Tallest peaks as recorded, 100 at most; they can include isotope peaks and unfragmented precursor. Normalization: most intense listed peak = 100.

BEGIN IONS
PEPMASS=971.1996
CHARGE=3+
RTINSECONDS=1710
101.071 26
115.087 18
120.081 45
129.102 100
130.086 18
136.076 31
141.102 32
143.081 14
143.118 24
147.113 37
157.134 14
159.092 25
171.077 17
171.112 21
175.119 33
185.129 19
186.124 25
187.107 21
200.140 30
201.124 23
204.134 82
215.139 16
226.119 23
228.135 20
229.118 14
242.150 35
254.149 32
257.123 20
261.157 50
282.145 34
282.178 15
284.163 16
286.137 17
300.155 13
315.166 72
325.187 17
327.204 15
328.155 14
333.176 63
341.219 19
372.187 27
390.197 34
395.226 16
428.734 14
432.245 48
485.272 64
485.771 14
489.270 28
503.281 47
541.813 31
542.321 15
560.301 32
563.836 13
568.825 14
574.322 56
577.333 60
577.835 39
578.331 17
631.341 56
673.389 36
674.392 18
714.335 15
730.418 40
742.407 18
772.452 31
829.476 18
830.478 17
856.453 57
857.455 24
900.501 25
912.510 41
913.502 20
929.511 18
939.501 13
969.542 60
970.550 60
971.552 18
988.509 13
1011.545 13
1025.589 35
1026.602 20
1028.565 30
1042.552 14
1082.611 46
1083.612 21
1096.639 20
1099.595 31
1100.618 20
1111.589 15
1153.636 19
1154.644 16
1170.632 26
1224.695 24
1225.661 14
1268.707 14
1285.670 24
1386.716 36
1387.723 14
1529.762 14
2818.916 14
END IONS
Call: [Carbamidomethyl]-KLADSGLNIIAATSLTDAAQQVVAAVEGK - 0.35 / something unlisted - 0.65
Measured neutral mass: 2910.577 Da
Fragment matches: 129.102 is y(1)-H2O | 204.134 is y(2) | 315.166 is b(6)^2 | 485.272 is b(4) | 333.176 is y(3) | 577.333 is b(11)^2 | 969.542 is b(9) | 970.550 is b(9)+i | 856.453 is b(8) | 574.322 is y(6) | 432.245 is y(4) | 503.281 is y(5) | 1082.611 is b(10) | 577.835 is b(11)^2+i | 147.113 is y(1) | 1386.716 is y(14) | 673.389 is y(7) | 242.150 is internal-VAA | 141.102 is b(2)-H2O^2 | 1099.595 is y(11) | 541.813 is b(10)^2 | 772.452 is y(8) | 200.140 is internal-LN-CO | 1028.565 is y(10) | 372.187 is internal-SGLN | 101.071 is imm Q | 1170.632 is y(12) | 186.124 is b(1) | 900.501 is y(9) | 1285.670 is y(13) | 857.455 is b(8)+i | 143.118 is internal-GL-CO | 1224.695 is b(12) | 201.124 is internal-SL | 1083.612 is b(10)+i | 171.112 is internal-GL | 187.107 is y(2)-NH3 | 257.123 is internal-QQ | 228.135 is internal-LN | 1153.636 is b(11) | 341.219 is internal-LNI | 185.129 is internal-LA | 674.392 is y(7)+i | 742.407 is b(7) | 971.552 is b(9)+2i | 115.087 is internal-AA-CO | 130.086 is y(1)-NH3 | 578.331 is b(11)^2+2i | 286.137 is internal-VEG | 1154.644 is b(11)+i | 215.139 is internal-LT | 282.178 is b(2)-NH3 | 1111.589 is b(22)-NH3^2 | 327.204 is internal-QVV | 229.118 is internal-VE | 143.081 is internal-AA | 157.134 is internal-LA-CO | 568.825 is b(11)-NH3^2 | 1387.723 is y(14)+i | 428.734 is b(8)^2 | 300.155 is internal-LAD | 1011.545 is y(10)-NH3

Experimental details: Proteins were subjected to digestion with trypsin. Run on Q Exactive HF, fragmented with HCD.